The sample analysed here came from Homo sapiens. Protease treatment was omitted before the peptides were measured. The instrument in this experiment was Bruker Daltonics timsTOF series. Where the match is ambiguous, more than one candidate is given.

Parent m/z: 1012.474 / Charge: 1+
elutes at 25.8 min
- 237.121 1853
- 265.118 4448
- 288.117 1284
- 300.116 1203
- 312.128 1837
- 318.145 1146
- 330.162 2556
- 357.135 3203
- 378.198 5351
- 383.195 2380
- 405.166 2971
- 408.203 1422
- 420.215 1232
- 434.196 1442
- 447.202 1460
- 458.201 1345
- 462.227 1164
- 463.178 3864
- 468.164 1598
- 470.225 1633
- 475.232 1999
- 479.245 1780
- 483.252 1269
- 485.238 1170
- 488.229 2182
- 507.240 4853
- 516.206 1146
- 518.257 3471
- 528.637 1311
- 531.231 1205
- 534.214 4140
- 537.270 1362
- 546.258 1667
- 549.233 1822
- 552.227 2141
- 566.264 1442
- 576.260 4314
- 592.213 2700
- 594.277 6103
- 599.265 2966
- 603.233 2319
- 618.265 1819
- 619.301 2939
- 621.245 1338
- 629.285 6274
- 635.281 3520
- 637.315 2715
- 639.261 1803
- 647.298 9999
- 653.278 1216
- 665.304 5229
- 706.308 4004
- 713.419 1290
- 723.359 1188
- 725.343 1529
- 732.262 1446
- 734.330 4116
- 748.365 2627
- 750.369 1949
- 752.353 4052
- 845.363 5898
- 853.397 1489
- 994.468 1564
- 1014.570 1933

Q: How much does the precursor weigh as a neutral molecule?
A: A neutral mass of 1011.467 Da follows from (m/z − 1.00728) × 1.

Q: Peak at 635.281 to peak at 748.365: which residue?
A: For a gap of 113.084, the match is leucine or isoleucine (L/I), with residue mass 113.084.

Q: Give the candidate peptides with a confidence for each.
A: TYIESASEL (prob. 99%)

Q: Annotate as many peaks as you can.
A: 237.12 = a2 | 265.12 = b2 | 288.12 = ESA internal | 330.16 = y3-H2O | 378.20 = b3 | 479.25 = a4 | 488.23 = y5-H2O | 507.24 = b4 | 576.26 = b5-H2O | 594.28 = b5 | 635.28 = y6 | 637.32 = a6 | 647.30 = b6-H2O | 665.30 = b6 | 734.33 = b7-H2O | 748.37 = y7 | 752.35 = b7 | 994.47 = prec-H2O

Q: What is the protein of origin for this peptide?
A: Polypeptide N-acetylgalactosaminyltransferase 14 (GALNT14, Q96FL9), residues 237 to 245.

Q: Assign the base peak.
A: It is b6-H2O at m/z 647.298: the first 6 residues (TYIESA), charge 1+ after loss of water.

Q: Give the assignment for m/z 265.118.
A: m/z 265.118 corresponds to b2, i.e. the first 2 residues (TY), charge 1+.